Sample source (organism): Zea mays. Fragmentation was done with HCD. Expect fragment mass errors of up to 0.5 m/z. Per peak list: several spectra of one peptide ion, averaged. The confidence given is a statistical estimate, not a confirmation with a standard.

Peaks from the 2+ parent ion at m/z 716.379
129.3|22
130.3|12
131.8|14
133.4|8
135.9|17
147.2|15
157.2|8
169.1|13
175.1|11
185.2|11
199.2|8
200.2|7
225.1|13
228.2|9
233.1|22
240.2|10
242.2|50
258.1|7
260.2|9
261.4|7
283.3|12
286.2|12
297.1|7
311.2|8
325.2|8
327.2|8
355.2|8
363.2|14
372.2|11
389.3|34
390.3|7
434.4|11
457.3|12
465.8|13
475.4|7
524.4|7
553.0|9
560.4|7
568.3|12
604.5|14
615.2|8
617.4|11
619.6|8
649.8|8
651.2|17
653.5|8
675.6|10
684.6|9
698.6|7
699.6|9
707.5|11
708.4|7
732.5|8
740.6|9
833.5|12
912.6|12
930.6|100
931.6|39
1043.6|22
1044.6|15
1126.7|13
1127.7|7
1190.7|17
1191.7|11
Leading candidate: LQM[+15.9949]LPTQGLASEK
Confidence in the match: confident
PTMs: oxidation on M3; Chemical formula: C61H106N16O21S; Theoretical neutral mass: 1430.7439 Da; Share of listed intensity explained: 49%; Bond coverage: 9 of 12; Stretches of unproven order: L1-Q2, G8-L9, S11-E12
Fragment assignments:
129.3|22 n/a
130.3|12 n/a
131.8|14 n/a
133.4|8 n/a
135.9|17 n/a
147.2|15 y1
157.2|8 n/a
169.1|13 n/a
175.1|11 n/a
185.2|11 n/a
199.2|8 n/a
200.2|7 n/a
225.1|13 b2-NH3
228.2|9 n/a
233.1|22 n/a
240.2|10 n/a
242.2|50 b2
258.1|7 y2-H2O
260.2|9 n/a
261.4|7 n/a
283.3|12 n/a
286.2|12 n/a
297.1|7 n/a
311.2|8 n/a
325.2|8 n/a
327.2|8 n/a
355.2|8 n/a
363.2|14 y3
372.2|11 b3-NH3
389.3|34 b3
390.3|7 b3 M+1
434.4|11 y4
457.3|12 n/a
465.8|13 y9 2+
475.4|7 n/a
524.4|7 n/a
553.0|9 n/a
560.4|7 n/a
568.3|12 n/a
604.5|14 y6
615.2|8 n/a
617.4|11 n/a
619.6|8 n/a
649.8|8 n/a
651.2|17 n/a
653.5|8 n/a
675.6|10 n/a
684.6|9 n/a
698.6|7 n/a
699.6|9 n/a
707.5|11 p-H2O 2+
708.4|7 n/a
732.5|8 y7
740.6|9 n/a
833.5|12 y8
912.6|12 n/a
930.6|100 y9
931.6|39 y9 M+1
1043.6|22 y10
1044.6|15 y10 M+1
1126.7|13 n/a
1127.7|7 n/a
1190.7|17 y11
1191.7|11 y11 M+1